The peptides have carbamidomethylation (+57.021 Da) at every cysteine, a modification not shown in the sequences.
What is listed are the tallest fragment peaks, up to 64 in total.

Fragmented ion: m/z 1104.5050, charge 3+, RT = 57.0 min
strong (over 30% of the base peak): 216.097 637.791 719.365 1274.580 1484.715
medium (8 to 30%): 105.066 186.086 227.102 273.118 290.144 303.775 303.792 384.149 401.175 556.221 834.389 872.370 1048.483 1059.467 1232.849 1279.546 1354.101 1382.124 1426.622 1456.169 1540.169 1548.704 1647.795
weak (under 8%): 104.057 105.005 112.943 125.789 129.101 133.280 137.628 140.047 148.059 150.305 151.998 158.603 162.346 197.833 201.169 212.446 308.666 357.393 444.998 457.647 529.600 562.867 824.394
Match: SQGQFGYETSELHQ(deam)AYPLPEDVDPSSVSSR (moderate, 65%) / SQGQFGYETSELHQAYPLPEDVDPSSVSSR at M+1 (very low, 10%)
Annotation (best match): y7+ 719.365, y12+ 1274.580, y14+ 1484.715, y12++ 637.791, b2+ 216.097, y26++ 1456.169, y28++ 1548.704, y10+ 1048.483, y8+ 834.389, y15+ 1647.795, b3+ 273.118, b19-NH3++ 1059.467, internal PEDVD 556.221, internal PE 227.102, b4+ 401.175, b4-NH3+ 384.149, internal QG 186.086, y28-NH3++ 1540.169, y24++ 1354.101, y15++ 824.394

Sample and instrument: Sample from Actinia fragacea. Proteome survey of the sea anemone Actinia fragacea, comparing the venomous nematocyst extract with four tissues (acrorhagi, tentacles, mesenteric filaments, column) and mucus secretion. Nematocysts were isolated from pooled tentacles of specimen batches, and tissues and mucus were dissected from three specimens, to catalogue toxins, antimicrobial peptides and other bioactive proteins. SDT lysis with sonication (tissues homogenised), FASP with trypsin digestion, C18 desalting; nano-LC-MS/MS on PepMap C18 column, Q Exactive HF, positive mode, data-dependent top-15 acquisition. Experimental condition: extract: SDT buffer protein extract, trypsin digest. Proteolytic enzyme: trypsin. Instrument: Q Exactive HF; fragmentation: HCD.